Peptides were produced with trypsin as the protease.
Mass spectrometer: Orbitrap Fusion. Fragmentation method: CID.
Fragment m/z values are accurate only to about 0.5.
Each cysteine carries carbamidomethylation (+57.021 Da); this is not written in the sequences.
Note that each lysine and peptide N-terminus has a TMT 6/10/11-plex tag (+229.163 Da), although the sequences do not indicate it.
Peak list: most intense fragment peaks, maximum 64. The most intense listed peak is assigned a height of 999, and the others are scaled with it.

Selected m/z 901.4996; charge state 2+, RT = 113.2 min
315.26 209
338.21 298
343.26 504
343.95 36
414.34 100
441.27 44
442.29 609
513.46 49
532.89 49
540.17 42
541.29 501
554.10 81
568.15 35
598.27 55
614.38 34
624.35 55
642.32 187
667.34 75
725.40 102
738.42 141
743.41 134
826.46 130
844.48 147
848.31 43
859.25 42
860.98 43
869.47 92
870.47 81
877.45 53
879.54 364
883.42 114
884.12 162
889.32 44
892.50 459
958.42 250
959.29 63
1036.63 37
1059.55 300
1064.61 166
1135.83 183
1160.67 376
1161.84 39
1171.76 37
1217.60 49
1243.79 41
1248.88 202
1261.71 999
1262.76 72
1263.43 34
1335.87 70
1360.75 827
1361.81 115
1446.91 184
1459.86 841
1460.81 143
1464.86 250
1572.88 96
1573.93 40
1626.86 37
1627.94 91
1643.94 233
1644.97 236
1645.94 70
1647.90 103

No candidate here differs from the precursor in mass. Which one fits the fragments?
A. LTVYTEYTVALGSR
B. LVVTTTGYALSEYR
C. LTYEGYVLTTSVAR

(B)
The matched b and y ions number 3 for A, 22 for B and 5 for C.

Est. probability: 99%
Explained peaks:
315.26: a1+
338.21: y2+
343.26: b1+
414.34: a2+
442.29: b2+
513.46: a3+
541.29: b3+
554.10: y4+
614.38: a4+
624.35: b4-H2O+
642.32: b4+
667.34: y5+
725.40: b5-H2O+
738.42: y6+
743.41: b5+
826.46: b6-H2O+
844.48: b6+
883.42: y7-H2O+ or b7-H2O+
892.50: p-H2O++
958.42: y8+
959.29: y8+ M+1
1036.63: a8+
1059.55: y9+
1064.61: b8+
1135.83: b9+
1160.67: y10+
1161.84: y10+ M+1
1243.79: y11-H2O+
1248.88: b10+
1261.71: y11+
1262.76: y11+ M+1
1335.87: b11+
1360.75: y12+
1361.81: y12+ M+1
1446.91: b12-H2O+
1459.86: y13+
1460.81: y13+ M+1
1464.86: b12+
1627.94: b13+